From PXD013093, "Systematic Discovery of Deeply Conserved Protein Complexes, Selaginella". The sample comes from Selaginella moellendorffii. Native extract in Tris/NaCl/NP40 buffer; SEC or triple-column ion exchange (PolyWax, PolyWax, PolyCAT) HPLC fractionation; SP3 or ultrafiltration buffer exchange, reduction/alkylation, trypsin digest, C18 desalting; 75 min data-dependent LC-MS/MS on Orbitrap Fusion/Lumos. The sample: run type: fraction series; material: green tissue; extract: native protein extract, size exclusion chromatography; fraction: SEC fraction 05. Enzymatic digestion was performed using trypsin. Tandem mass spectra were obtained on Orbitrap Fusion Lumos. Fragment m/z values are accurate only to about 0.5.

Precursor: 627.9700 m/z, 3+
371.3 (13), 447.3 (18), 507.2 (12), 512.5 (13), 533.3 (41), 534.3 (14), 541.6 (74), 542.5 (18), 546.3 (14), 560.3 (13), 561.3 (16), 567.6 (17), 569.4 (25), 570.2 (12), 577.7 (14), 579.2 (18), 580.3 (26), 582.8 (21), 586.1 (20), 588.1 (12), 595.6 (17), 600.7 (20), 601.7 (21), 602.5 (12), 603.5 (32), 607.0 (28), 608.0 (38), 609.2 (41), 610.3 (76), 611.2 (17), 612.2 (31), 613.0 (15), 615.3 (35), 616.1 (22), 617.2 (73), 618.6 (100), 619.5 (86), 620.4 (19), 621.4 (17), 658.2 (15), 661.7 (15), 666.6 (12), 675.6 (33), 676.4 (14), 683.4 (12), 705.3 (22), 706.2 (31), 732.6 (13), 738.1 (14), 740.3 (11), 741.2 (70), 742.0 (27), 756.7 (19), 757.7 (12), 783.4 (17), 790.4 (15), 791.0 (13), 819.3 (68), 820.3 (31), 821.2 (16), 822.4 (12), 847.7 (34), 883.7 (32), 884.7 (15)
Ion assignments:
533.3,y4
582.8,y10(2+)
847.7,y14(2+)
512.5,b9(2+)
569.4,b10(2+) +N
675.6,b12(2+) +IV
534.3,y4 iso1
Proposed peptide: STEEDRFSANIVEQTR
Confidence: confident, 98%
Modified residues: none
Calculated mass: 1880.8864 Da
Precursor error: +0.9 ppm
Explained intensity: 11%
Precursor neutral mass: 1880.888 Da
Order taken from the database: S1-T2, E3-R6, F7-A9, I11-V12, E13-R16